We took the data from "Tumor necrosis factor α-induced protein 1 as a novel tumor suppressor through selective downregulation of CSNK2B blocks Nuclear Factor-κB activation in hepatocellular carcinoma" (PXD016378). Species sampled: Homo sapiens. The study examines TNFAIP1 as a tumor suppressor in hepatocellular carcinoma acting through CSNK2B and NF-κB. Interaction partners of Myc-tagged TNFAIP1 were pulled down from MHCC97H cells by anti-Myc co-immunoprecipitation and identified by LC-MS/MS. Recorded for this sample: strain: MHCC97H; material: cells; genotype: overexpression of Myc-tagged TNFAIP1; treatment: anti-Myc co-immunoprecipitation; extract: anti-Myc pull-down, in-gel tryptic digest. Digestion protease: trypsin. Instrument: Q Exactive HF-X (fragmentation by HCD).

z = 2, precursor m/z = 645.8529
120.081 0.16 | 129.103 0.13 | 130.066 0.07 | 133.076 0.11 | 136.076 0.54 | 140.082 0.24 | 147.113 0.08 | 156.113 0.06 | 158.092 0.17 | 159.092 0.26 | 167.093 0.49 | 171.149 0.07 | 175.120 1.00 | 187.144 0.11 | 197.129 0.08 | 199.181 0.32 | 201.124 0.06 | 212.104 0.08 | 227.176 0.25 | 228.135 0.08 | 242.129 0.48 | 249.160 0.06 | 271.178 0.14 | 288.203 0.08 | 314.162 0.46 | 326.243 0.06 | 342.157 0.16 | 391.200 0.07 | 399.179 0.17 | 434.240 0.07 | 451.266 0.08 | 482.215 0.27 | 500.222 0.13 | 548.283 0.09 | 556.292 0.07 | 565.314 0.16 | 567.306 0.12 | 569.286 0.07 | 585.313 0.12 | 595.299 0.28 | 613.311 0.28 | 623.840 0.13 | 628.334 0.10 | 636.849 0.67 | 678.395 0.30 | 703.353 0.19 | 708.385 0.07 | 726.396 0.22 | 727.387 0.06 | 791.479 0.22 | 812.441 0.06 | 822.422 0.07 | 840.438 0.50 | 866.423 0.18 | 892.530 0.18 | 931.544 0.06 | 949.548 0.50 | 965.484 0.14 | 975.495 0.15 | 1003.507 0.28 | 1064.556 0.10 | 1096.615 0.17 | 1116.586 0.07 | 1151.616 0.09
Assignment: (cam)-HFGTILNYLR (60%); H(cam)FGTILNYLR (30%)
The peaks do not settle the modification site.
Explained peaks, taking the likeliest candidate: 175.120 = y1, 636.849 = prec-H2O(2+), 136.076 = imm(Y), 949.548 = y8, 840.438 = b7, 167.093 = a1, 314.162 = a2, 199.181 = int IL-CO, 678.395 = y5, 595.299 = b5-H2O, 613.311 = b5, 1003.507 = b8, 482.215 = b4-H2O, 227.176 = int IL, 791.479 = y6, 726.396 = b6, 892.530 = y7, 399.179 = b3, 1096.615 = y9, 158.092 = y1-NH3, 342.157 = b2, 120.081 = imm(F), 565.314 = y4, 271.178 = y2-NH3, 500.222 = b4, 585.313 = a5, 548.283 = y4-NH3, 288.203 = y2, 228.135 = int LN, 451.266 = y3, 1116.586 = b9, 708.385 = b6-H2O, 822.422 = b7-H2O, 391.200 = int LNY, 434.240 = y3-NH3, 931.544 = y8-H2O, 812.441 = a7